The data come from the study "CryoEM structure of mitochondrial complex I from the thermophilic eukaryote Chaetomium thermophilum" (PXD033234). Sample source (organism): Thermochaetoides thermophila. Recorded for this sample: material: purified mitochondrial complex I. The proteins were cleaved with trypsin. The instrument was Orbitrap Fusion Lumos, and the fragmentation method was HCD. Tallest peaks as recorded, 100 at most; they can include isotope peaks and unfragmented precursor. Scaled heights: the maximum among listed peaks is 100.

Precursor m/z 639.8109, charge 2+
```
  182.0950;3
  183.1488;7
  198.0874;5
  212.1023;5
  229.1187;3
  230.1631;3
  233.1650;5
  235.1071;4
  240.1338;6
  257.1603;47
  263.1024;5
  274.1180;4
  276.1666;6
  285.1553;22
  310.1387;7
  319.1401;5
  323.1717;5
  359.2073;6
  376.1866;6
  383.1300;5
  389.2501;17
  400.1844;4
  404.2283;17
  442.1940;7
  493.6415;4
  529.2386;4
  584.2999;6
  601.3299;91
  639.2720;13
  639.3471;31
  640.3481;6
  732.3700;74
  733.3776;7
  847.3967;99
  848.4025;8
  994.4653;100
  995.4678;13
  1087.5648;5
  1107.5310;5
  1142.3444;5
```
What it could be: {"GGGLFDMPDLTR": 0.99}
Formula: C55H87N15O18S
Calculated mass: 1277.6074 Da
Mass error: -0.1 ppm
Matched intensity: 76%
From protein: Uncharacterized protein (CTHT_0073040, G0SHQ9)
Species: Chaetomium thermophilum
Measured neutral mass: 1277.607 Da
Assigned peaks: int(DL) = 229.1187 | int(FD-CO) = 235.1071 | a4 = 257.1603 | int(FD) = 263.1024 | y2 = 276.1666 | b4 = 285.1553 | int(LFD) = 376.1866 | y3 = 389.2501 | b6-H2O = 529.2386 | y5-NH3 = 584.2999 | y5 = 601.3299 | y6 = 732.3700 | y6 iso1 = 733.3776 | y7 = 847.3967 | y7 iso1 = 848.4025 | y8 = 994.4653 | y8 iso1 = 995.4678